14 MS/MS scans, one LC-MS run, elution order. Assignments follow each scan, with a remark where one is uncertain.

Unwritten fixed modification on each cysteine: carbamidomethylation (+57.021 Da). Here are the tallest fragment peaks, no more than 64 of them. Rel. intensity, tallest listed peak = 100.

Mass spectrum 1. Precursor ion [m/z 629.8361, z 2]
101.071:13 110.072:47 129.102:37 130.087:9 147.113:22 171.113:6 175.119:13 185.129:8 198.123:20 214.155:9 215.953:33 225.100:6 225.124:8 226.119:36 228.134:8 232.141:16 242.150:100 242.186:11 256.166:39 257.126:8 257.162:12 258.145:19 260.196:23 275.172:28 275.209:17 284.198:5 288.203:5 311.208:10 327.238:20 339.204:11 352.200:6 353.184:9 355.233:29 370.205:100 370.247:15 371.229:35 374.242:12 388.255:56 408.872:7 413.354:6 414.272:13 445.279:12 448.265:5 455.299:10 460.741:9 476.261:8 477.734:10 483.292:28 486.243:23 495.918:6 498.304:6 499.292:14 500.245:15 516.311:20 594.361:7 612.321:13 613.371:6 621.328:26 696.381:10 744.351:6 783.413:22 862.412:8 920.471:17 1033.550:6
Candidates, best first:
- (+26.02)-QALHSGQNHLK 0.85
Error: -0.1 ppm
Fragment assignments:
y1 147.113
y2 260.196
y6 696.381
y7 783.413
y8 920.471
y8^2 460.741
y9 1033.550
b2 226.119
b3 339.204
b4 476.261
b8 862.412
b9^2 500.245
y1-H2O 129.102
y1-NH3 130.087
y2-H2O 242.186
a2 198.123
a3 311.208
a4 448.265
precursor-NH3^2 621.328
immonium Q 101.071
immonium H 110.072

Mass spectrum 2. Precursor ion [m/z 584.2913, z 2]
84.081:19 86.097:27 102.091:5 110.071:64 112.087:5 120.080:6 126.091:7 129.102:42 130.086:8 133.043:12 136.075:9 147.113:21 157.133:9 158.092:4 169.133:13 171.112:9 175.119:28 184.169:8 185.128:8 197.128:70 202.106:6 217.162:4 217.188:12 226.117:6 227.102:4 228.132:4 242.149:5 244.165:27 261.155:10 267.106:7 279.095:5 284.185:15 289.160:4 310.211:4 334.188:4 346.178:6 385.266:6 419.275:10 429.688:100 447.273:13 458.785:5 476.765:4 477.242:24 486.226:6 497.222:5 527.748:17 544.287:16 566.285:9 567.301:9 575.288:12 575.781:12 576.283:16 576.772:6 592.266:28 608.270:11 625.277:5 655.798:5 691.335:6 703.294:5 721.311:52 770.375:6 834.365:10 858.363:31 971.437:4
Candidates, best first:
- (+26.02)-LGIHEDSTNR 0.75
Fragment assignments:
y1 175.119
y2 289.160
y4 477.242
y5 592.266
y6 721.311
y7 858.363
y7^2 429.688
y8 971.437
y8^2 486.226
b2 197.128
b3 310.211
b4 447.273
b6 691.335
b6^2 346.178
y1-NH3 158.092
y6-H2O 703.294
a2 169.133
a4 419.275
precursor-H2O^2 575.288
precursor-NH3^2 575.781
internal-GI 171.112
internal-HE 267.106
immonium L/I 86.097
immonium H 110.071
immonium R-NH3 112.087
precursor-NH3^2 M+1 576.283

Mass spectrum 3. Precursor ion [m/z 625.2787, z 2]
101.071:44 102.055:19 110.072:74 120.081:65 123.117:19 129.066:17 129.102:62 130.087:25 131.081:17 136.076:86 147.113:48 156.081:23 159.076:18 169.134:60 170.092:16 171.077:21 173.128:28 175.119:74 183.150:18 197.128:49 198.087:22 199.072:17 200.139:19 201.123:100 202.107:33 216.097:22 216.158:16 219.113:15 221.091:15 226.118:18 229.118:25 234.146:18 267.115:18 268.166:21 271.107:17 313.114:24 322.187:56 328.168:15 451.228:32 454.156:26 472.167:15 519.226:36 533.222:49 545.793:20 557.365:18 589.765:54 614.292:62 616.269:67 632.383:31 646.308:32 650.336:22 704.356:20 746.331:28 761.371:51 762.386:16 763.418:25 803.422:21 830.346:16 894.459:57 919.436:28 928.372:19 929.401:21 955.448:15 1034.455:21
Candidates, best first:
- QSN(+0.98)GTFYEFR 0.99
Error: +1.4 ppm
Fragment assignments:
y1 175.119
y2 322.187
y3 451.228
y4 614.292
y7 919.436
y8 1034.455
b2 216.097
b8 928.372
b2-H2O 198.087
b2-NH3 199.072
b3-H2O 313.114
b5-NH3 472.167
a1 101.071
precursor-H2O^2 616.269
immonium E 102.055
immonium F 120.081
immonium Y 136.076

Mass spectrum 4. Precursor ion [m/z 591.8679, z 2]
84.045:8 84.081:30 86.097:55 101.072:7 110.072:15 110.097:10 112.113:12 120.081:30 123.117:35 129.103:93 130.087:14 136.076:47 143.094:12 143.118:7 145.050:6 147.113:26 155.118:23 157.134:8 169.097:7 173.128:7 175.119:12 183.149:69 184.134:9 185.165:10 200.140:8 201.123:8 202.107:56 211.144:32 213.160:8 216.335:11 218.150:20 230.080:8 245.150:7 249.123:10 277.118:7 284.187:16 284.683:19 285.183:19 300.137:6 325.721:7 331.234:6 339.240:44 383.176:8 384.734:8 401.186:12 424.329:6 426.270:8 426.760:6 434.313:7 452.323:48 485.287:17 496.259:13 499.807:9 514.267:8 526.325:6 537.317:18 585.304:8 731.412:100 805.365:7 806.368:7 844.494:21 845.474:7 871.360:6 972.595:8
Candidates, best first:
- (+26.02)-ALKIPAMTIAK 0.90
Error: +0.5 ppm
Fragment assignments:
y1 147.113
y2 218.150
y3 331.234
y7 731.412
y8 844.494
y9 972.595
b2 211.144
b3 339.240
b4 452.323
y1-H2O 129.103
y1-NH3 130.087
y2-H2O 200.140
y2-NH3 201.123
b4-H2O 434.313
a2 183.149
a4 424.329
internal-PAM 300.137
internal-PAMT 401.186
internal-PAMTI 514.267
internal-PAMTIA 585.304
immonium K-NH3 84.081
immonium L/I 86.097

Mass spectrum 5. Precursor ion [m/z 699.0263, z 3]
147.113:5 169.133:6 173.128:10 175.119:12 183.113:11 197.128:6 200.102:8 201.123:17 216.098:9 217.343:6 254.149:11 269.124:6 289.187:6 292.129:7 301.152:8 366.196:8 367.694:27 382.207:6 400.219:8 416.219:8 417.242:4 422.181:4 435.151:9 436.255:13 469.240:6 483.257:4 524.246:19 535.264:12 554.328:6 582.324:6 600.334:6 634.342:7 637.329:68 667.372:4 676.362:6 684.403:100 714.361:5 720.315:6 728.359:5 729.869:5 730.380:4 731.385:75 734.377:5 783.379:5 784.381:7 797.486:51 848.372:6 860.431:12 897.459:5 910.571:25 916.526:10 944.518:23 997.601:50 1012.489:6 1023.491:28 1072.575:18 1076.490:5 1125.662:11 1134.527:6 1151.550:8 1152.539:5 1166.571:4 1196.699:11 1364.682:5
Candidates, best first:
- (+26.02)-ERPDLPPIQYEPVLCSR 0.25
Fragment assignments:
y1 175.119
y3 422.181
y4 535.264
y6 731.385
y6^2 366.196
y7 860.431
y8 1023.491
y9 1151.550
y12^2 729.869
b4 524.246
b5 637.329
b6 734.377
b6^2 367.694
b7^2 416.219
b8 944.518
b9 1072.575
b11 1364.682
y6-NH3 714.361
y9-NH3 1134.527
a8 916.526
internal-PV-CO 169.133
internal-PV 197.128
internal-QY 292.129
internal-PPIQ 436.255
internal-PPIQYE 728.359

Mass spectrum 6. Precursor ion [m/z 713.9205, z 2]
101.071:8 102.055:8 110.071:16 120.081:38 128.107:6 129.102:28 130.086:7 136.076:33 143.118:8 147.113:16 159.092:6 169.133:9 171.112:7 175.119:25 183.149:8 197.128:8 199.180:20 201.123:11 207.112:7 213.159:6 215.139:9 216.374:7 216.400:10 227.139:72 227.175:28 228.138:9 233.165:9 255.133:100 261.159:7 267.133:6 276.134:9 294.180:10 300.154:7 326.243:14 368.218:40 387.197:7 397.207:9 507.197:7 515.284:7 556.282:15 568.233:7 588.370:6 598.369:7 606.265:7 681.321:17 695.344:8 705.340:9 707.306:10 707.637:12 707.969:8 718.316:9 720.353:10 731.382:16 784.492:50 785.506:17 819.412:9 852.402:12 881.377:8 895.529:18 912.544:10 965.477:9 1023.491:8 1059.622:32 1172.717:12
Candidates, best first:
- (+26.02)-DLLFQPVAELKK 0.80
Fragment assignments:
y1 147.113
y5 588.370
y7 784.492
y8 912.544
y9 1059.622
y10 1172.717
b2 255.133
b3 368.218
b4 515.284
y1-H2O 129.102
y1-NH3 130.086
y8-NH3 895.529
a2 227.139
internal-VA-CO 143.118
internal-PV-CO 169.133
internal-VA 171.112
internal-PV 197.128
internal-LL-CO 199.180
internal-LL 227.175
internal-LF-CO 233.165
internal-LF 261.159
internal-FQ 276.134
internal-VAE 300.154
internal-PVAE 397.207
immonium Q 101.071
immonium E 102.055
immonium F 120.081

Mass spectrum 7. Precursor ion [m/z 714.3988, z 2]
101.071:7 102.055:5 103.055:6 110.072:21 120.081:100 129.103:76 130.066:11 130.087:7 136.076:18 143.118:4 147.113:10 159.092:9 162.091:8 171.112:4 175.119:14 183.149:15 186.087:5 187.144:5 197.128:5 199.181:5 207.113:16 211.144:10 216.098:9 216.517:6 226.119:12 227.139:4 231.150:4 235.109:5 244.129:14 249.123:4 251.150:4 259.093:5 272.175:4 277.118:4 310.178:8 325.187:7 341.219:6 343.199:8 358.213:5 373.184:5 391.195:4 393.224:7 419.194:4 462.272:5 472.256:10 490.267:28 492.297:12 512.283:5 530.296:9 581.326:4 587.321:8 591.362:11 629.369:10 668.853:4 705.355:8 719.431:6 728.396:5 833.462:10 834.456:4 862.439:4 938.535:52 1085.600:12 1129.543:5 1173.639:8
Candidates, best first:
- VDKFPLFTAVYK 0.99
Error: -2.1 ppm
Fragment assignments:
y1 147.113
y2 310.178
y5 581.326
y6 728.396
y8 938.535
y9 1085.600
b3 343.199
b4 490.267
b5 587.321
y1-H2O 129.103
y1-NH3 130.087
y4-H2O 462.272
b3-H2O 325.187
b4-H2O 472.256
internal-FPL 358.213
internal-DKF 391.195
internal-PLFTA 530.296
internal-PLFTAV 629.369
immonium F 120.081
immonium Y 136.076

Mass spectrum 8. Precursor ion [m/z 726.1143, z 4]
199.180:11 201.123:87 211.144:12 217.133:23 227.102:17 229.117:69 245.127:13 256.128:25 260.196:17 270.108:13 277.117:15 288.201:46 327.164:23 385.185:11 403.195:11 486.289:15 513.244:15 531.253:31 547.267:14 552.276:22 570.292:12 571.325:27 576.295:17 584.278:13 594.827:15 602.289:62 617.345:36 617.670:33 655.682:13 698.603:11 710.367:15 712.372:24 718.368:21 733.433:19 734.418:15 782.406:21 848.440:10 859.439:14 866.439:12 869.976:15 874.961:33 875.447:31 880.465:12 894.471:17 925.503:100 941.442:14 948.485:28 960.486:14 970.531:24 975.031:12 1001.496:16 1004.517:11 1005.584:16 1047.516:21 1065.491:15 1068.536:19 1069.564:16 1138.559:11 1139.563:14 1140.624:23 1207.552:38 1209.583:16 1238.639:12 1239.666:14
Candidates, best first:
- (+26.02)-AGTFQAFEQFGQQLLAHGHYASPEIK 0.80
Fragment assignments:
y2 260.196
y4 486.289
y9 1001.496
y10 1138.559
y11 1209.583
y14^2 782.406
y16^2 874.961
y17^2 948.485
b3 256.128
b4 403.195
b5 531.253
b6 602.289
y16-NH3^2 866.439
b4-H2O 385.185
b5-H2O 513.244
b6-H2O 584.278
y10 M+1 1139.563

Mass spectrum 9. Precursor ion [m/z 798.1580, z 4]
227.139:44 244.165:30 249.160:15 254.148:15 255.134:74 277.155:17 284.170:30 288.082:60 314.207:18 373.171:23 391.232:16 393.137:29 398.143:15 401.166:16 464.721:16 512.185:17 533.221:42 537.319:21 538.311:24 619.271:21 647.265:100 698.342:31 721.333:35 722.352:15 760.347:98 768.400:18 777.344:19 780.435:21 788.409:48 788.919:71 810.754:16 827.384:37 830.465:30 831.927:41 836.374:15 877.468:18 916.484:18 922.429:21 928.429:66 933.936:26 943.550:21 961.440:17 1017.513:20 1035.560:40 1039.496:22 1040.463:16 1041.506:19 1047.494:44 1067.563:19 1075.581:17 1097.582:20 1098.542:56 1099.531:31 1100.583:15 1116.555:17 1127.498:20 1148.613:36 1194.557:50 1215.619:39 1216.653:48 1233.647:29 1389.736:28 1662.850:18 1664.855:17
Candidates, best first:
- (+26.02)-LDYDNIPTVVFSHPPIGTVGLTEDEAVHK 0.40
Fragment assignments:
y2 284.170
y6 698.342
y7 827.384
y8 928.429
y8^2 464.721
y9 1041.506
y10 1098.542
y16 1662.850
y16^2 831.927
y19^2 1017.513
y23^2 1215.619
y23^3 810.754
b2 255.134
b4 533.221
b5 647.265
b6 760.347
b9-H2O 1039.496
a2 227.139
a5 619.271
internal-YDN 393.137

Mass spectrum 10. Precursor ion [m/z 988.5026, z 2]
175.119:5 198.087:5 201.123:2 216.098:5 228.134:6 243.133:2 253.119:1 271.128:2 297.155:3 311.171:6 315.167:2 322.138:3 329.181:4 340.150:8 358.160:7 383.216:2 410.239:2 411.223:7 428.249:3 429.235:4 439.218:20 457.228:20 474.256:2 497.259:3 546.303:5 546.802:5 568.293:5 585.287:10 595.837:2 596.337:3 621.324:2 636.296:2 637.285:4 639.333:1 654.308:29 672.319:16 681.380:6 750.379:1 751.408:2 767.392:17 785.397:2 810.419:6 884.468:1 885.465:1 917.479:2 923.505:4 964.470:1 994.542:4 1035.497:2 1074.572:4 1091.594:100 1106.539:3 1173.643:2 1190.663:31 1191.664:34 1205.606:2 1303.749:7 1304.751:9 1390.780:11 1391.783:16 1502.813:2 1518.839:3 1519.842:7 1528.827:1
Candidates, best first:
- TNGSSPLLVAAWGACTLTR at M+1 0.60
- TN(+0.98)GSSPLLVAAWGACTLTR 0.15
Fragment assignments for the leading candidate:
y1 175.119
y8 964.470
y9 1035.497
y10 1106.539
y11 1205.606
y14 1528.827
b2 216.098
b2-H2O 198.087

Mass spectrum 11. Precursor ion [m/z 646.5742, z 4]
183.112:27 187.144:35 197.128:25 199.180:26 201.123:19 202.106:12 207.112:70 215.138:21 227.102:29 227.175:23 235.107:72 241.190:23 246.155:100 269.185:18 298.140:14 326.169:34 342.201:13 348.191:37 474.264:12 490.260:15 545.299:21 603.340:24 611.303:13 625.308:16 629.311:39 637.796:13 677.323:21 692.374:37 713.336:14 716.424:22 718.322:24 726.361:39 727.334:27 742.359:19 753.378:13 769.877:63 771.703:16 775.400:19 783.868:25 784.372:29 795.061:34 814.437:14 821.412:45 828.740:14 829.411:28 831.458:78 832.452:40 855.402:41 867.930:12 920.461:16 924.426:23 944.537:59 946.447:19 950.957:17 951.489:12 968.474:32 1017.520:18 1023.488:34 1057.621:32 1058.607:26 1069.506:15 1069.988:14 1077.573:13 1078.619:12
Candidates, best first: no reliable match

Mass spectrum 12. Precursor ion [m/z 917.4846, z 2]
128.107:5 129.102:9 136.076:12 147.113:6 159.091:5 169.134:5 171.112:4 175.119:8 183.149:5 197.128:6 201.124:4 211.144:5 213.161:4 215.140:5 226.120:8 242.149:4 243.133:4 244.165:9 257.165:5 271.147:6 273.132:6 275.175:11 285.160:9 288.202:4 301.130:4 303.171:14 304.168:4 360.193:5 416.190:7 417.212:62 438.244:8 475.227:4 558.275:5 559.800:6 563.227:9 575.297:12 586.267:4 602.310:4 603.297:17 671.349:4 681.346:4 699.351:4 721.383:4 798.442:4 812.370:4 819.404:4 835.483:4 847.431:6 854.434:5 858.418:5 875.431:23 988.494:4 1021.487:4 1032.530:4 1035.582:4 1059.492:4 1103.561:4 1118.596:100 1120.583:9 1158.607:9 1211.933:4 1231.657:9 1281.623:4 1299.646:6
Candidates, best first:
- (+42.01)-LFNWIPQNDLLGHPK 0.85
Error: -1.5 ppm
Fragment assignments:
y1 147.113
y2 244.165
y4 438.244
y10 1118.596
y10^2 559.800
b2 303.171
b3 417.212
b4 603.297
y1-H2O 129.102
b2-H2O 285.160
b4-NH3 586.267
b5-NH3 699.351
a1 128.107
a2 275.175
a4 575.297
internal-LG 171.112
internal-IP-CO 183.149
internal-IP 211.144
internal-PQ 226.120
internal-NW-CO 273.132
internal-NW 301.130
immonium W 159.091

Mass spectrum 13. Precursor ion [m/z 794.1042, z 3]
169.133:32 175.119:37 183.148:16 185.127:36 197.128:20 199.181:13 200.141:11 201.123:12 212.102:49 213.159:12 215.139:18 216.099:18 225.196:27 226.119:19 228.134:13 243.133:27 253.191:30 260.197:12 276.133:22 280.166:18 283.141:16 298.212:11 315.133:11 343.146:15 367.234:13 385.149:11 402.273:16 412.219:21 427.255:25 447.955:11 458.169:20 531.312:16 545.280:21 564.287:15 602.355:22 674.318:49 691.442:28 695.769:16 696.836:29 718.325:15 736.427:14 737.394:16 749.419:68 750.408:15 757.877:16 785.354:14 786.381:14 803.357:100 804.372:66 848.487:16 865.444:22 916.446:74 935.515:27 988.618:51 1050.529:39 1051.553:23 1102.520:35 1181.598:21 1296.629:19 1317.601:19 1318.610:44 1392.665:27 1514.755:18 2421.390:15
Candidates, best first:
- (+26.02)-ILNKPVPSLPNMDSVFAEAIAK 0.85
Error: +1.5 ppm
Fragment assignments:
y4 402.273
y5 531.312
y6 602.355
y7 749.419
y8 848.487
y9 935.515
y10 1050.529
y11 1181.598
y13 1392.665
y13^2 696.836
b2 253.191
b3 367.234
b6 691.442
b9 988.618
y2-H2O 200.141
y2-NH3 201.123
a2 225.196
internal-SLPN 412.219
internal-PNMD 458.169

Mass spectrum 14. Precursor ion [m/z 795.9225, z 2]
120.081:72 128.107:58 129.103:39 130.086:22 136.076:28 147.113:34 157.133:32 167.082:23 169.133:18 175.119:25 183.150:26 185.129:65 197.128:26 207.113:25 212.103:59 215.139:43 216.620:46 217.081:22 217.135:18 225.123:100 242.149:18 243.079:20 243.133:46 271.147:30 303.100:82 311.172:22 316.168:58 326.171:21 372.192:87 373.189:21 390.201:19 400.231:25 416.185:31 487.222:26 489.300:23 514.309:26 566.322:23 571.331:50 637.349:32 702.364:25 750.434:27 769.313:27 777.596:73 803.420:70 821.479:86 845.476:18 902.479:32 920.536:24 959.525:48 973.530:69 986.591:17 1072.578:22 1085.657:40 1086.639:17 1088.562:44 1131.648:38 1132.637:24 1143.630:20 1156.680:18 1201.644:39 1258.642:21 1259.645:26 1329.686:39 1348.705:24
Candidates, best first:
- (+42.01)-ISFLENNLEQLTK 0.75
Fragment assignments:
y1 147.113
y4 489.300
y7 845.476
y8 959.525
y9 1088.562
y10 1201.644
y11 1348.705
b2 243.133
b3 390.201
y1-H2O 129.103
y1-NH3 130.086
b2-H2O 225.123
b3-H2O 372.192
a1 128.107
a2 215.139
immonium F 120.081

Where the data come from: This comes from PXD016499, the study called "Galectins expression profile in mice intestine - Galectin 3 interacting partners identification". This sample is of Mus musculus origin. Sample details: strain: C57BL/6; material: jejunum enterocytes. Proteolytic enzyme: trypsin. These are HCD spectra.